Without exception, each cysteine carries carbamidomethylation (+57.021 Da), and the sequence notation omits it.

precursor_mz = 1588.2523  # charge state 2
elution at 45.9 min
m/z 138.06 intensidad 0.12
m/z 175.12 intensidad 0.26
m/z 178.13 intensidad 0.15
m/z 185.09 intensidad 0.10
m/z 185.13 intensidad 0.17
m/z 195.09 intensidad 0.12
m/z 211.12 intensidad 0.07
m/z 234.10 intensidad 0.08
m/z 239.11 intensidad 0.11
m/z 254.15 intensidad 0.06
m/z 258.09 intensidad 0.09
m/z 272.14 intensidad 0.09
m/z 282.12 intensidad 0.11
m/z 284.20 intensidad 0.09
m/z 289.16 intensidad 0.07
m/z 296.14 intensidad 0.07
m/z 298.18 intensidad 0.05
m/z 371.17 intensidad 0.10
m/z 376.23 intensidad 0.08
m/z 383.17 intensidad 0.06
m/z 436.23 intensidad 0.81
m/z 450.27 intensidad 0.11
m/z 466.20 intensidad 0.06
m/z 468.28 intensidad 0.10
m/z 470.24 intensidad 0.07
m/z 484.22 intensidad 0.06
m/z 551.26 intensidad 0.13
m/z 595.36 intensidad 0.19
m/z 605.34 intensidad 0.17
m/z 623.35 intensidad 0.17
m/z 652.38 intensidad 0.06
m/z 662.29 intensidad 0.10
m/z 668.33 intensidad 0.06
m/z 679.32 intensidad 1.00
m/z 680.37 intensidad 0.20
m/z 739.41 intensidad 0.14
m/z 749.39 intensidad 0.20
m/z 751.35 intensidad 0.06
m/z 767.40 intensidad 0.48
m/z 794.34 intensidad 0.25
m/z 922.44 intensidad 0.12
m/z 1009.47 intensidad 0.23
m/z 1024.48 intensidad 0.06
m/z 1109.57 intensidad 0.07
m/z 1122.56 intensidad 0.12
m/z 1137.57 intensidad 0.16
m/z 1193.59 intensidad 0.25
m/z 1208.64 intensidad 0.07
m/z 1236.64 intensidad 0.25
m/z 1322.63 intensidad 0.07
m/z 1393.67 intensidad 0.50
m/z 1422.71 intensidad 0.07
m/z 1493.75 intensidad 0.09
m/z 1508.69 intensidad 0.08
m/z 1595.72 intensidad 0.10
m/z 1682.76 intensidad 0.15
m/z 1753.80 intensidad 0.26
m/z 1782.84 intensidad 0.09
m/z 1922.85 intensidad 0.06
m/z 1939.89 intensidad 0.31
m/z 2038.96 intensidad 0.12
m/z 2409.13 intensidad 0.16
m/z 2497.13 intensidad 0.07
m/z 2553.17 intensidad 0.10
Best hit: LAVTTHGSPCLVWASSDAEALSKDQDFNR, probability 90%
Precursor error: -4.4 ppm
Bond coverage: 24 of 28
Protein match: Prothrombin (F2, F7BFJ1)
Residues: 225-253
Matched peaks:
m/z 138.06 intensidad 0.12 = n/a
m/z 175.12 intensidad 0.26 = y1+
m/z 178.13 intensidad 0.15 = n/a
m/z 185.09 intensidad 0.10 = int(SP)
m/z 185.13 intensidad 0.17 = b2+
m/z 195.09 intensidad 0.12 = int(HG)
m/z 211.12 intensidad 0.07 = int(TH-CO)
m/z 234.10 intensidad 0.08 = n/a
m/z 239.11 intensidad 0.11 = int(TH)
m/z 254.15 intensidad 0.06 = n/a
m/z 258.09 intensidad 0.09 = int(PC)
m/z 272.14 intensidad 0.09 = y2-NH3+
m/z 282.12 intensidad 0.11 = int(HGS)
m/z 284.20 intensidad 0.09 = b3+
m/z 289.16 intensidad 0.07 = y2+
m/z 296.14 intensidad 0.07 = int(THG)
m/z 298.18 intensidad 0.05 = n/a
m/z 371.17 intensidad 0.10 = int(PCL)
m/z 376.23 intensidad 0.08 = n/a
m/z 383.17 intensidad 0.06 = int(THGS)
m/z 436.23 intensidad 0.81 = y3+
m/z 450.27 intensidad 0.11 = n/a
m/z 466.20 intensidad 0.06 = n/a
m/z 468.28 intensidad 0.10 = b5-H2O+
m/z 470.24 intensidad 0.07 = int(PCLV)
m/z 484.22 intensidad 0.06 = n/a
m/z 551.26 intensidad 0.13 = y4+
m/z 595.36 intensidad 0.19 = a6+
m/z 605.34 intensidad 0.17 = b6-H2O+
m/z 623.35 intensidad 0.17 = b6+
m/z 652.38 intensidad 0.06 = a7+
m/z 662.29 intensidad 0.10 = y5-NH3+
m/z 668.33 intensidad 0.06 = n/a
m/z 679.32 intensidad 1.00 = y5+
m/z 680.37 intensidad 0.20 = b7+
m/z 739.41 intensidad 0.14 = a8+
m/z 749.39 intensidad 0.20 = b8-H2O+
m/z 751.35 intensidad 0.06 = n/a
m/z 767.40 intensidad 0.48 = b8+
m/z 794.34 intensidad 0.25 = y6+
m/z 922.44 intensidad 0.12 = y7+
m/z 1009.47 intensidad 0.23 = y8+
m/z 1024.48 intensidad 0.06 = b10+
m/z 1109.57 intensidad 0.07 = a11+
m/z 1122.56 intensidad 0.12 = y9+
m/z 1137.57 intensidad 0.16 = b11+
m/z 1193.59 intensidad 0.25 = y10+
m/z 1208.64 intensidad 0.07 = a12+
m/z 1236.64 intensidad 0.25 = b12+
m/z 1322.63 intensidad 0.07 = y11+
m/z 1393.67 intensidad 0.50 = y12+
m/z 1422.71 intensidad 0.07 = b13+
m/z 1493.75 intensidad 0.09 = b14+
m/z 1508.69 intensidad 0.08 = y13+
m/z 1595.72 intensidad 0.10 = y14+
m/z 1682.76 intensidad 0.15 = y15+
m/z 1753.80 intensidad 0.26 = y16+
m/z 1782.84 intensidad 0.09 = b17+
m/z 1922.85 intensidad 0.06 = y17-NH3+
m/z 1939.89 intensidad 0.31 = y17+
m/z 2038.96 intensidad 0.12 = y18+
m/z 2409.13 intensidad 0.16 = y21+
m/z 2497.13 intensidad 0.07 = n/a
m/z 2553.17 intensidad 0.10 = y23+

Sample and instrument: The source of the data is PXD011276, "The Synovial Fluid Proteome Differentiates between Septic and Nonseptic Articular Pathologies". The material is from Equus caballus. enzyme=trypsin. Spectrometer: Q Exactive.